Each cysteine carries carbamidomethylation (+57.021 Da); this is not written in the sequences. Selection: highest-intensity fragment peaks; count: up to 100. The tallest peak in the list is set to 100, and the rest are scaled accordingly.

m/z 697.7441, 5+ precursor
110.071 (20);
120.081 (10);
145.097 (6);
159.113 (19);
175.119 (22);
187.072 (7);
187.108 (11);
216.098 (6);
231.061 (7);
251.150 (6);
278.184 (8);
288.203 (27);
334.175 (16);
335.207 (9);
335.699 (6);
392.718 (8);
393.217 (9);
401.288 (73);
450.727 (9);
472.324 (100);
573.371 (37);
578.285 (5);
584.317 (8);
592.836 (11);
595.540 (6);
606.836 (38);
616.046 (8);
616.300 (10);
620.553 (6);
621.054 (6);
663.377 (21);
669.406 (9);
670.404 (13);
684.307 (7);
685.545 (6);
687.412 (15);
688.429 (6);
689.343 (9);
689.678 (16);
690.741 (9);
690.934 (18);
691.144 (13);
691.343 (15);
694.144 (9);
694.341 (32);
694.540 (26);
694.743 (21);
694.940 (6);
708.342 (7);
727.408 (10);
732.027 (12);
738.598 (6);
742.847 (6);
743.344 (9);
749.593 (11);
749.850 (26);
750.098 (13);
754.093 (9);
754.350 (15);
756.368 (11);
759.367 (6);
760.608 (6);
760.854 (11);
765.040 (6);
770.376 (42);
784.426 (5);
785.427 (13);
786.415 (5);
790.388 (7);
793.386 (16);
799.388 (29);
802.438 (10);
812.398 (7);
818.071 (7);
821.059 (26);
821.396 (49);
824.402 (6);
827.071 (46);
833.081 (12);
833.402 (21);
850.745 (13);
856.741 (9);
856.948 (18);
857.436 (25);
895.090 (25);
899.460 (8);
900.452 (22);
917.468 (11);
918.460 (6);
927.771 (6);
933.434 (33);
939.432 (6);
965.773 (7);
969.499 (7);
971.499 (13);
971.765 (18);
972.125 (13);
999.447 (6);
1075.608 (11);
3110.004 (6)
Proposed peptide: SVFLHHLQIHLGAGSDSHEQDSTADDNTALLR, probability 99%
Modifications: none | Precursor error: +2.1 ppm | Matched intensity: 59% | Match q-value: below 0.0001 | Taxon: Mus musculus | Neutral mass: 3483.684 Da | Residues whose order the peaks leave open: S1-V2, L4-H5, H6-I9, G12-A13, G14-D16, H18-E19, T23-A24
Matched peaks: 110.071 immonium H, 120.081 immonium F, 159.113 a2, 175.119 y1, 187.072 int(AD), 187.108 b2, 216.098 int(NT), 231.061 int(DD), 251.150 int(LH), 278.184 y5-H2O^2, 288.203 y2, 334.175 b3, 335.207 y6-H2O^2, 335.699 y6-NH3^2, 392.718 y7-H2O^2, 393.217 y7-NH3^2, 401.288 y3, 450.727 y8-NH3^2, 472.324 y4, 573.371 y5, 584.317 b5, 606.836 b10^2, 663.377 b11^2, 669.406 y6-H2O, 687.412 y6, 689.343 b19^3, 689.678 b19^3 isotope, 694.144 p-H2O^5, 694.341 p-NH3^5, 694.540 p-NH3^5 isotope, 694.743 p-NH3^5 2nd isotope, 694.940 p-NH3^5 3rd isotope, 727.408 b13^2, 732.027 b20^3, 770.376 b21^3, 784.426 y7-H2O, 785.427 y7-NH3, 799.388 b22^3, 802.438 y7, 856.741 b24^3, 856.948 b16^2, 895.090 b25^3, 899.460 y8-H2O, 900.452 b17^2, 917.468 y8, 933.434 b26^3, 1075.608 b9

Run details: Species of origin: Mus musculus. Proteins were digested with trypsin. Setup: Orbitrap Exploris 480, HCD.